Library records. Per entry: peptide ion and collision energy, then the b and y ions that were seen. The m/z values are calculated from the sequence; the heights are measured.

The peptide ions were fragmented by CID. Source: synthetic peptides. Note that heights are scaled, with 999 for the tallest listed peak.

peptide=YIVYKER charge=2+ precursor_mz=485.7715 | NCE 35
* m/z 694.388 intensité 999 (y5)
* m/z 595.320 intensité 464 (y4)
* m/z 347.698 intensité 389 (y5²⁺)
* m/z 277.155 intensité 342 (b2)
* m/z 432.257 intensité 155 (y3)
* m/z 796.424 intensité 110 (b6)
* m/z 376.223 intensité 87 (b3)
* m/z 404.240 intensité 83 (y6²⁺)
* m/z 175.119 intensité 80 (y1)
* m/z 304.162 intensité 51 (y2)
* m/z 539.286 intensité 14 (b4)
* m/z 298.164 intensité 14 (y4²⁺)
* m/z 807.472 intensité 13 (y6)
* m/z 667.381 intensité 11 (b5)
* m/z 398.716 intensité 2 (b6²⁺)
* m/z 334.194 intensité 1 (b5²⁺)

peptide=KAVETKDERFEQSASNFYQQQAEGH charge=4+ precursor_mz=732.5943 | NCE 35
* m/z 711.008 intensité 999 (b18³⁺)
* m/z 984.477 intensité 681 (b17²⁺)
* m/z 753.694 intensité 600 (b19³⁺)
* m/z 656.653 intensité 564 (b17³⁺)
* m/z 862.745 intensité 459 (b22³⁺)
* m/z 796.380 intensité 402 (b20³⁺)
* m/z 905.760 intensité 377 (b23³⁺)
* m/z 669.295 intensité 348 (y6)
* m/z 797.354 intensité 339 (y7)
* m/z 657.393 intensité 324 (b6)
* m/z 910.942 intensité 307 (b16²⁺)
* m/z 960.417 intensité 287 (y8)
* m/z 1066.008 intensité 205 (b18²⁺)
* m/z 839.066 intensité 191 (b21³⁺)
* m/z 413.178 intensité 173 (y4)
* m/z 607.631 intensité 169 (b16³⁺)
* m/z 480.712 intensité 131 (y8²⁺)
* m/z 541.237 intensité 130 (y5)
* m/z 667.341 intensité 122 (b11²⁺)
* m/z 853.921 intensité 119 (b15²⁺)
* m/z 810.405 intensité 119 (b14²⁺)
* m/z 554.246 intensité 108 (y9²⁺)
* m/z 611.268 intensité 107 (y10²⁺)
* m/z 676.305 intensité 107 (y17³⁺)
* m/z 924.767 intensité 105 (b24³⁺)
* m/z 342.141 intensité 101 (y3)
* m/z 774.886 intensité 87 (b13²⁺)
* m/z 901.463 intensité 78 (b8)
* m/z 1308.560 intensité 76 (y11)
* m/z 1013.954 intensité 74 (y17²⁺)
* m/z 772.420 intensité 74 (b7)
* m/z 1057.564 intensité 63 (b9)
* m/z 602.820 intensité 52 (b10²⁺)
* m/z 910.079 intensité 51 (y23³⁺)
* m/z 1107.485 intensité 50 (y9)
* m/z 399.180 intensité 45 (y7²⁺)
* m/z 933.758 intensité 44 (y24³⁺)
* m/z 445.230 intensité 43 (b11³⁺)
* m/z 299.208 intensité 43 (b3)
* m/z 213.098 intensité 42 (y2)
* m/z 335.151 intensité 42 (y6²⁺)
* m/z 529.285 intensité 41 (b9²⁺)
* m/z 529.298 intensité 41 (b5)
* m/z 428.250 intensité 41 (b4)
* m/z 487.916 intensité 39 (b12³⁺)
* m/z 271.122 intensité 33 (y5²⁺)
* m/z 516.927 intensité 32 (b13³⁺)
* m/z 258.145 intensité 31 (b7³⁺)
* m/z 451.235 intensité 31 (b8²⁺)
* m/z 402.216 intensité 30 (b10³⁺)
* m/z 1221.528 intensité 29 (y10)
* m/z 540.606 intensité 27 (b14³⁺)
* m/z 800.360 intensité 26 (y20³⁺)
* m/z 862.369 intensité 24 (y15²⁺)
* m/z 329.200 intensité 23 (b6²⁺)
* m/z 1078.475 intensité 23 (y18²⁺)
* m/z 569.616 intensité 21 (b15³⁺)
* m/z 1204.632 intensité 20 (b10)
* m/z 1194.067 intensité 19 (b20²⁺)
* m/z 353.193 intensité 17 (b9³⁺)
* m/z 1135.989 intensité 14 (y19²⁺)
* m/z 1293.615 intensité 12 (b22²⁺)
* m/z 733.818 intensité 8 (y13²⁺)
* m/z 1315.081 intensité 5 (y22²⁺)
* m/z 1364.615 intensité 5 (y23²⁺)
* m/z 1333.675 intensité 4 (b11)
* m/z 301.159 intensité 3 (b8³⁺)
* m/z 219.803 intensité 3 (b6³⁺)
* m/z 265.153 intensité 2 (b5²⁺)
* m/z 1466.630 intensité 2 (y13)

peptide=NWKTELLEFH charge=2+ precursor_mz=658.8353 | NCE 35
* m/z 888.446 intensité 999 (y7)
* m/z 1016.541 intensité 648 (y8)
* m/z 303.145 intensité 388 (y2)
* m/z 508.774 intensité 375 (y8²⁺)
* m/z 1161.594 intensité 319 (b9)
* m/z 601.814 intensité 306 (y9²⁺)
* m/z 1014.525 intensité 291 (b8)
* m/z 545.272 intensité 245 (y4)
* m/z 432.188 intensité 229 (y3)
* m/z 787.398 intensité 225 (y6)
* m/z 301.130 intensité 211 (b2)
* m/z 885.483 intensité 163 (b7)
* m/z 530.272 intensité 135 (b4)
* m/z 772.399 intensité 102 (b6)
* m/z 429.224 intensité 51 (b3)
* m/z 394.203 intensité 32 (y6²⁺)
* m/z 581.301 intensité 22 (b9²⁺)
* m/z 443.245 intensité 5 (b7²⁺)
* m/z 1202.620 intensité 1 (y9)

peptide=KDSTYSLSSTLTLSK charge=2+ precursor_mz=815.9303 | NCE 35
* m/z 1036.589 intensité 999 (y10)
* m/z 836.472 intensité 749 (y8)
* m/z 1502.758 intensité 439 (y14)
* m/z 949.556 intensité 424 (y9)
* m/z 1199.652 intensité 410 (y11)
* m/z 749.440 intensité 351 (y7)
* m/z 1387.731 intensité 350 (y13)
* m/z 795.388 intensité 280 (b7)
* m/z 1397.716 intensité 247 (b13)
* m/z 448.277 intensité 212 (y4)
* m/z 1183.584 intensité 181 (b11)
* m/z 1284.632 intensité 155 (b12)
* m/z 1300.699 intensité 146 (y12)
* m/z 1484.748 intensité 139 (b14)
* m/z 662.408 intensité 139 (y6)
* m/z 595.272 intensité 138 (b5)
* m/z 882.420 intensité 124 (b8)
* m/z 682.304 intensité 115 (b6)
* m/z 347.229 intensité 110 (y3)
* m/z 561.361 intensité 100 (y5)
* m/z 1070.500 intensité 80 (b10)
* m/z 742.878 intensité 75 (b14²⁺)
* m/z 244.129 intensité 63 (b2)
* m/z 969.452 intensité 61 (b9)
* m/z 234.145 intensité 50 (y2)
* m/z 642.820 intensité 47 (b12²⁺)
* m/z 331.161 intensité 45 (b3)
* m/z 432.209 intensité 40 (b4)
* m/z 699.362 intensité 20 (b13²⁺)
* m/z 694.369 intensité 16 (y13²⁺)
* m/z 592.296 intensité 12 (b11²⁺)
* m/z 600.330 intensité 11 (y11²⁺)
* m/z 441.714 intensité 9 (b8²⁺)
* m/z 398.198 intensité 9 (b7²⁺)
* m/z 475.282 intensité 6 (y9²⁺)
* m/z 375.224 intensité 6 (y7²⁺)
* m/z 485.230 intensité 5 (b9²⁺)

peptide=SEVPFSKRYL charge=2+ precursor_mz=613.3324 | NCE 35
* m/z 455.761 intensité 999 (y7²⁺)
* m/z 505.295 intensité 663 (y8²⁺)
* m/z 910.515 intensité 500 (y7)
* m/z 217.082 intensité 145 (b2)
* m/z 666.393 intensité 100 (y5)
* m/z 813.462 intensité 59 (y6)
* m/z 316.150 intensité 40 (b3)
* m/z 547.785 intensité 36 (b9²⁺)
* m/z 451.266 intensité 31 (y3)
* m/z 579.361 intensité 30 (y4)
* m/z 407.235 intensité 29 (y6²⁺)
* m/z 1009.583 intensité 17 (y8)
* m/z 466.253 intensité 13 (b8²⁺)
* m/z 931.500 intensité 10 (b8)
* m/z 569.816 intensité 10 (y9²⁺)
* m/z 560.271 intensité 8 (b5)
* m/z 295.165 intensité 7 (y2)
* m/z 413.203 intensité 5 (b4)
* m/z 647.304 intensité 5 (b6)
* m/z 1094.563 intensité 1 (b9)
* m/z 775.398 intensité 1 (b7)
* m/z 388.203 intensité 1 (b7²⁺)

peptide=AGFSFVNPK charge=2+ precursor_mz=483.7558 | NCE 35
* m/z 419.727 intensité 999 (y7²⁺)
* m/z 691.377 intensité 865 (y6)
* m/z 457.277 intensité 729 (y4)
* m/z 604.345 intensité 724 (y5)
* m/z 358.208 intensité 662 (y3)
* m/z 244.166 intensité 581 (y2)
* m/z 609.303 intensité 414 (b6)
* m/z 723.346 intensité 373 (b7)
* m/z 363.166 intensité 259 (b4)
* m/z 510.235 intensité 238 (b5)
* m/z 276.134 intensité 194 (b3)
* m/z 838.446 intensité 148 (y7)
* m/z 448.237 intensité 117 (y8²⁺)
* m/z 820.399 intensité 70 (b8)
* m/z 895.467 intensité 46 (y8)
* m/z 147.113 intensité 35 (y1)
* m/z 346.192 intensité 31 (y6²⁺)
* m/z 229.142 intensité 20 (y4²⁺)
* m/z 129.066 intensité 1 (b2)

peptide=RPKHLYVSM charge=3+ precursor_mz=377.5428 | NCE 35
* m/z 491.285 intensité 999 (b8²⁺)
* m/z 447.769 intensité 206 (b7²⁺)
* m/z 150.058 intensité 119 (y1)
* m/z 237.090 intensité 67 (y2)
* m/z 398.235 intensité 26 (b6²⁺)
* m/z 316.703 intensité 25 (b5²⁺)
* m/z 254.161 intensité 21 (b2)
* m/z 499.222 intensité 11 (y4)
* m/z 439.234 intensité 10 (y7²⁺)
* m/z 336.159 intensité 8 (y3)
* m/z 382.256 intensité 6 (b3)
* m/z 612.306 intensité 4 (y5)
* m/z 519.315 intensité 1 (b4)
* m/z 632.399 intensité 1 (b5)
* m/z 487.760 intensité 1 (y8²⁺)
* m/z 749.365 intensité 1 (y6)
* m/z 795.462 intensité 1 (b6)

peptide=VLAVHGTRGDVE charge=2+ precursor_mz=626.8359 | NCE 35
* m/z 870.406 intensité 999 (y8)
* m/z 733.348 intensité 834 (y7)
* m/z 503.775 intensité 777 (b10²⁺)
* m/z 520.324 intensité 764 (b5)
* m/z 520.760 intensité 764 (y10²⁺)
* m/z 553.309 intensité 726 (b11²⁺)
* m/z 435.707 intensité 519 (y8²⁺)
* m/z 284.197 intensité 265 (b3)
* m/z 577.302 intensité 237 (y11²⁺)
* m/z 577.346 intensité 237 (b6)
* m/z 485.241 intensité 221 (y9²⁺)
* m/z 1040.512 intensité 163 (y10)
* m/z 213.160 intensité 144 (b2)
* m/z 969.475 intensité 132 (y9)
* m/z 676.326 intensité 95 (y6)
* m/z 1006.543 intensité 82 (b10)
* m/z 834.494 intensité 78 (b8)
* m/z 383.265 intensité 57 (b4)
* m/z 575.278 intensité 53 (y5)
* m/z 1105.611 intensité 37 (b11)
* m/z 678.393 intensité 34 (b7)
* m/z 362.156 intensité 28 (y3)
* m/z 247.129 intensité 24 (y2)
* m/z 419.177 intensité 22 (y4)
* m/z 417.751 intensité 21 (b8²⁺)
* m/z 891.516 intensité 14 (b9)
* m/z 446.262 intensité 8 (b9²⁺)
* m/z 1153.596 intensité 5 (y11)
* m/z 367.177 intensité 2 (y7²⁺)

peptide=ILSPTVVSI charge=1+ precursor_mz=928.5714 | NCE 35
* m/z 710.445 intensité 999 (b7)
* m/z 615.371 intensité 649 (y6)
* m/z 611.376 intensité 482 (b6)
* m/z 702.403 intensité 423 (y7)
* m/z 797.477 intensité 309 (b8)
* m/z 512.308 intensité 99 (b5)
* m/z 815.487 intensité 73 (y8)
* m/z 411.260 intensité 39 (b4)
* m/z 314.207 intensité 25 (b3)
* m/z 518.318 intensité 13 (y5)
* m/z 318.202 intensité 8 (y3)
* m/z 417.271 intensité 5 (y4)

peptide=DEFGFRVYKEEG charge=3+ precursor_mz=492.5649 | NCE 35
* m/z 616.309 intensité 999 (y10²⁺)
* m/z 542.775 intensité 332 (y9²⁺)
* m/z 245.077 intensité 203 (b2)
* m/z 514.264 intensité 39 (y8²⁺)
* m/z 625.283 intensité 37 (y5)
* m/z 392.145 intensité 33 (b3)
* m/z 440.730 intensité 27 (y7²⁺)
* m/z 376.672 intensité 19 (b6²⁺)
* m/z 724.351 intensité 19 (y6)
* m/z 426.206 intensité 18 (b7²⁺)
* m/z 462.219 intensité 17 (y4)
* m/z 449.167 intensité 15 (b4)
* m/z 680.830 intensité 11 (y11²⁺)
* m/z 362.679 intensité 9 (y6²⁺)
* m/z 700.828 intensité 8 (b11²⁺)
* m/z 752.336 intensité 7 (b6)
* m/z 596.235 intensité 6 (b5)
* m/z 571.785 intensité 5 (b9²⁺)
* m/z 636.306 intensité 5 (b10²⁺)
* m/z 313.145 intensité 5 (y5²⁺)
* m/z 334.124 intensité 3 (y3)
* m/z 851.405 intensité 2 (b7)
* m/z 205.082 intensité 1 (y2)
* m/z 507.738 intensité 1 (b8²⁺)
* m/z 1027.521 intensité 1 (y8)
* m/z 880.452 intensité 1 (y7)
* m/z 1142.563 intensité 1 (b9)
* m/z 1014.468 intensité 1 (b8)
* m/z 1271.605 intensité 1 (b10)

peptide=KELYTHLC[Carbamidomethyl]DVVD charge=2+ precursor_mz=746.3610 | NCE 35
* m/z 679.842 intensité 999 (b11²⁺)
* m/z 630.308 intensité 660 (b10²⁺)
* m/z 580.774 intensité 136 (b9²⁺)
* m/z 885.483 intensité 87 (b7)
* m/z 958.430 intensité 51 (y8)
* m/z 857.382 intensité 50 (y7)
* m/z 1259.609 intensité 50 (b10)
* m/z 635.340 intensité 47 (b5)
* m/z 772.399 intensité 46 (b6)
* m/z 607.239 intensité 46 (y5)
* m/z 1160.541 intensité 33 (b9)
* m/z 1045.514 intensité 33 (b8)
* m/z 534.292 intensité 32 (b4)
* m/z 720.323 intensité 23 (y6)
* m/z 1363.620 intensité 23 (y11)
* m/z 1121.493 intensité 20 (y9)
* m/z 1234.577 intensité 18 (y10)
* m/z 523.260 intensité 11 (b8²⁺)
* m/z 371.229 intensité 11 (b3)
* m/z 233.113 intensité 11 (y2)
* m/z 258.145 intensité 10 (b2)
* m/z 682.314 intensité 9 (y11²⁺)
* m/z 332.182 intensité 8 (y3)
* m/z 429.195 intensité 4 (y7²⁺)
* m/z 447.209 intensité 4 (y4)
* m/z 443.245 intensité 3 (b7²⁺)
* m/z 479.719 intensité 3 (y8²⁺)
* m/z 1358.677 intensité 1 (b11)
* m/z 561.250 intensité 1 (y9²⁺)